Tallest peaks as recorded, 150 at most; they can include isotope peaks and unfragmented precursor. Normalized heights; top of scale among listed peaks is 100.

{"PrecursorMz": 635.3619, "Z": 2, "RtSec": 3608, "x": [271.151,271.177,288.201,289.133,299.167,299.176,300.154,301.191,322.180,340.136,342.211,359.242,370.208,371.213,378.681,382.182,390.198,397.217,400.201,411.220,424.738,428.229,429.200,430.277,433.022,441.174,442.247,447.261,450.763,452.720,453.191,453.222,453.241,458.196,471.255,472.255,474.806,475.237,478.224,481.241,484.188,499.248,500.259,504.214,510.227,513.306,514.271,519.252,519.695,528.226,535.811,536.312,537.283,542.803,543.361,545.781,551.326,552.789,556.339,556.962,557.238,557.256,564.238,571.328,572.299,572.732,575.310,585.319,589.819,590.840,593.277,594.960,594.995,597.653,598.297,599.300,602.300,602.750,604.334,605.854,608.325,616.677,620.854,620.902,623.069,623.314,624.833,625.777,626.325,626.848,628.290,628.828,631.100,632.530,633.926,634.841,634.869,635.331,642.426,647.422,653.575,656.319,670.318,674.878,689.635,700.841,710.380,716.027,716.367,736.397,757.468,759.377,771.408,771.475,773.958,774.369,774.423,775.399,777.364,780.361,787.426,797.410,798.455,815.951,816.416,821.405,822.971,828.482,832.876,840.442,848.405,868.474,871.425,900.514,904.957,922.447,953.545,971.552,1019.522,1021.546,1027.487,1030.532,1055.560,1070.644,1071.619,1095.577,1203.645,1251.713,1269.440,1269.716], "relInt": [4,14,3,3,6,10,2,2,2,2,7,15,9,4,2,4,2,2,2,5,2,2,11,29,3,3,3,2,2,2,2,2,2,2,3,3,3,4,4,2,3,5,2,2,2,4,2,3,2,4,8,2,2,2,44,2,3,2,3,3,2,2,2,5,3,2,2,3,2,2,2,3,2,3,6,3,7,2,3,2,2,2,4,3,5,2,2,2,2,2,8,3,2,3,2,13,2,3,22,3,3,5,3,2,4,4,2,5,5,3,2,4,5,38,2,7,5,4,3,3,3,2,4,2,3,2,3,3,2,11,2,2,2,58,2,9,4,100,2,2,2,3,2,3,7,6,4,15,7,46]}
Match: AGAVAEEVLAAIR
Confidence: 99%
PTMs: none
Theoretical neutral mass: 1268.7089 Da
Precursor mass error: +0.3 ppm
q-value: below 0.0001
Species: Bos taurus
Order not shown by the fragments: A1-G2, I12-R13
Marked peaks:
ion	m/z
y9	971.552
y8	900.514
prec	1269.716
y5	543.361
y7	771.475
y4	430.277
y6	642.426
y3	359.242
y2-NH3	271.177
int VAEE	429.200
b9	840.442
b4	299.176
b5	370.208
b7	628.290
y10^2	535.811
y3-NH3	342.211
y11^2	571.328
b6	499.248
b5 13C	371.213
y9-H2O	953.545
a6	471.255
y2	288.201
y8-NH3^2	442.247
y10^2 13C	536.312
y12-H2O^2	590.840
b6-H2O	481.241
int VAE	300.154
y8^2	450.763
prec-NH3^2	626.848

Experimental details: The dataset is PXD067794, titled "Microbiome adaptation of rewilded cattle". The sample comes from Bos taurus. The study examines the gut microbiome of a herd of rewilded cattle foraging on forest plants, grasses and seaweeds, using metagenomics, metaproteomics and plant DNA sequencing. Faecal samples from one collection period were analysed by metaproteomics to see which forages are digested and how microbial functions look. Sample details: material: feces; setting: rewilded free-ranging herd, forest and coastal foraging; extract: microbial cell protein, in-gel tryptic digest. The proteins had been digested by trypsin. Mass spectrometer used: timsTOF Pro.